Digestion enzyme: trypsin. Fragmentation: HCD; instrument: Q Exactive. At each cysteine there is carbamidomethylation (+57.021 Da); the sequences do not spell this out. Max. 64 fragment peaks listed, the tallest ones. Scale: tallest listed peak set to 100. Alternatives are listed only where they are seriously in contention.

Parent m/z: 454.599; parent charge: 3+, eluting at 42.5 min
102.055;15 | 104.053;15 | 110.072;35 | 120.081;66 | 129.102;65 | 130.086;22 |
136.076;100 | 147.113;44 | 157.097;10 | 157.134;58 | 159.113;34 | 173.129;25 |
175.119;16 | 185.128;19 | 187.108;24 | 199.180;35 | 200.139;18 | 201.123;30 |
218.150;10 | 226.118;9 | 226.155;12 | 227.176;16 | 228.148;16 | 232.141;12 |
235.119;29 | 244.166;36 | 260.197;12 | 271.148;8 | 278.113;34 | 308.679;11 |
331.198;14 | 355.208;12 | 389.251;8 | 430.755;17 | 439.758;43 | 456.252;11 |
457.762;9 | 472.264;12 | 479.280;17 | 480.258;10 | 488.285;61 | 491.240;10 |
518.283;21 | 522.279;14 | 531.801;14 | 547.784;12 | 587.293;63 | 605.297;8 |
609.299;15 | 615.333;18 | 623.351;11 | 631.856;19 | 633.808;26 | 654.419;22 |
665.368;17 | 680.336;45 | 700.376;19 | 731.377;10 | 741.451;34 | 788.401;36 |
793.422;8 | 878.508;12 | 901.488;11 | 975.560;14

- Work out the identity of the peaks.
  - 110.072: H immonium
- 129.102: y1-H2O
- 130.086: y1-NH3
- 147.113: y1
- 157.097: y3-H2O(2+)
- 159.113: a2
- 187.108: b2
- 226.155: y2-H2O
- 244.166: y2
- 331.198: y3
- 430.755: y8-H2O(2+)
- 439.758: y8(2+)
- 479.280: y9-H2O(2+)
- 488.285: y9(2+)
- 531.801: y10(2+)
- 623.351: y12-NH3(2+)
- 631.856: y12(2+)
- 654.419: y6
- 741.451: y7
- 878.508: y8
- 975.560: y9

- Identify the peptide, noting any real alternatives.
  VSLSPHSPLLSPK - near certain, 99%
Likely also present: RAPFDLFENKK/3 at m/z 455.58, with y3 389.251, b4 472.264, b5 587.293, b6 700.376